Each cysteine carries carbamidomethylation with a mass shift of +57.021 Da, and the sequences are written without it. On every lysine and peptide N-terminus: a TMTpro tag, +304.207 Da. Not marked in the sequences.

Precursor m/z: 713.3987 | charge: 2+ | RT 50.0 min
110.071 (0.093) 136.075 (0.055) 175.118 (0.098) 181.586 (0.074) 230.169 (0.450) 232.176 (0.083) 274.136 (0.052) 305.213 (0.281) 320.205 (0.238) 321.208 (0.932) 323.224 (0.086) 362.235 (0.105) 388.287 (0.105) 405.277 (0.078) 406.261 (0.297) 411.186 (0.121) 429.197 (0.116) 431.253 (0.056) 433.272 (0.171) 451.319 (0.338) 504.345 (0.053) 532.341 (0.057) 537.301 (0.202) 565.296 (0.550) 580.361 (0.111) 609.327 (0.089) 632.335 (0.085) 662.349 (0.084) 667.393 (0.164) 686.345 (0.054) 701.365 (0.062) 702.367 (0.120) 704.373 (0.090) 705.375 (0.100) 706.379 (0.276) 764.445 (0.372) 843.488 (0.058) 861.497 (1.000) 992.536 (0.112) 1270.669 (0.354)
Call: EMPPSEK 99%
Elemental formula: C50[13C]14H106N10[15N]4O19S
Calculated mass: 1424.7830 Da
Share of listed intensity explained: 48%
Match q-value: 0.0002
Protein's organism: Mus musculus
Neutral mass: 1424.783 Da
Marked peaks:
110.071 (0.093)(unassigned) 136.075 (0.055)(unassigned) 175.118 (0.098)(unassigned) 181.586 (0.074)(unassigned) 230.169 (0.450)(unassigned) 232.176 (0.083)(unassigned) 274.136 (0.052)(unassigned) 305.213 (0.281)(tag ion) 320.205 (0.238)(unassigned) 321.208 (0.932)(unassigned) 323.224 (0.086)(unassigned) 362.235 (0.105)(unassigned) 388.287 (0.105)(unassigned) 405.277 (0.078)(unassigned) 406.261 (0.297)(a1) 411.186 (0.121)(int(PPSE)) 429.197 (0.116)(unassigned) 431.253 (0.056)(y5 2+) 433.272 (0.171)(unassigned) 451.319 (0.338)(y1) 504.345 (0.053)(unassigned) 532.341 (0.057)(unassigned) 537.301 (0.202)(a2) 565.296 (0.550)(b2) 580.361 (0.111)(y2) 609.327 (0.089)(unassigned) 632.335 (0.085)(unassigned) 662.349 (0.084)(b3) 667.393 (0.164)(y3) 686.345 (0.054)(unassigned) 701.365 (0.062)(unassigned) 702.367 (0.120)(unassigned) 704.373 (0.090)(unassigned) 705.375 (0.100)(unassigned) 706.379 (0.276)(unassigned) 764.445 (0.372)(y4) 843.488 (0.058)(y5-H2O) 861.497 (1.000)(y5) 992.536 (0.112)(y6) 1270.669 (0.354)(unassigned)

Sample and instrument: Origin (species): Mus musculus. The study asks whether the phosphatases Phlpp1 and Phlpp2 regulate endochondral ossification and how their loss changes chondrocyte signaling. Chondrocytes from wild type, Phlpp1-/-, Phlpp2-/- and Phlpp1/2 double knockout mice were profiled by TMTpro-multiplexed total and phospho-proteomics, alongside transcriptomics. Proteolysis was carried out with trypsin. Spectra from Orbitrap Fusion Lumos.